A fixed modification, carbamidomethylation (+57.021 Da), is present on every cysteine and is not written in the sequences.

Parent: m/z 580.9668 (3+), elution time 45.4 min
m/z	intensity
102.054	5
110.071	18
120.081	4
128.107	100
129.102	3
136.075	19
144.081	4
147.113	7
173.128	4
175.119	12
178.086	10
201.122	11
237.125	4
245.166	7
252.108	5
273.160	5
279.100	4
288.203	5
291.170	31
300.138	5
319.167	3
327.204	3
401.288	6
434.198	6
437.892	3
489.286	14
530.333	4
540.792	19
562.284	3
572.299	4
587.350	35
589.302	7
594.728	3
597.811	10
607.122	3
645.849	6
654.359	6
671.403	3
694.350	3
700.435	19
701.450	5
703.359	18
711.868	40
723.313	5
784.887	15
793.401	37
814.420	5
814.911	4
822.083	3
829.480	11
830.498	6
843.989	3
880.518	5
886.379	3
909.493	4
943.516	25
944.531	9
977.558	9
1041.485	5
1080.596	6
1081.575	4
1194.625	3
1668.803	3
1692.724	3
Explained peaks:
175.12: y(1) +R
288.20: y(2) +I
401.29: y(3) +L
530.33: y(4) +E
587.35: y(5) +G
700.44: y(6) +I
829.48: y(7) +E
943.52: y(8) +N
1080.60: y(9) +H
540.79: y(9)²⁺
1194.63: y(10) +N
597.81: y(10)²⁺
654.36: y(11)²⁺ +L
711.87: y(12)²⁺ +D
793.40: y(13)²⁺ +Y
319.17: b(2) +[+42.0106]-LY
434.20: b(3) +D
589.30: y(10)-NH3²⁺
645.85: y(11)-NH3²⁺
703.36: y(12)-NH3²⁺
784.89: y(13)-NH3²⁺
128.11: a(1)
291.17: a(2)
252.11: internal NH
279.10: internal YD
102.05: immonium E
110.07: immonium H
136.08: immonium Y
Sequence: [+42.0106]-LYDLNHNEIGELIR - almost certain, 99%
PTMs: acetylation on the N-terminus | Formula: C77H121N21O25 | Calculated monoisotopic mass: 1739.8842 Da | Mass error: -3.3 ppm | Backbone bonds with an ion: 13 of 13 | Organism: Homo sapiens | Order not fixed by the main ion series: none

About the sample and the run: Source species: Homo sapiens. The proteins were cleaved with trypsin. Fragmentation type: HCD.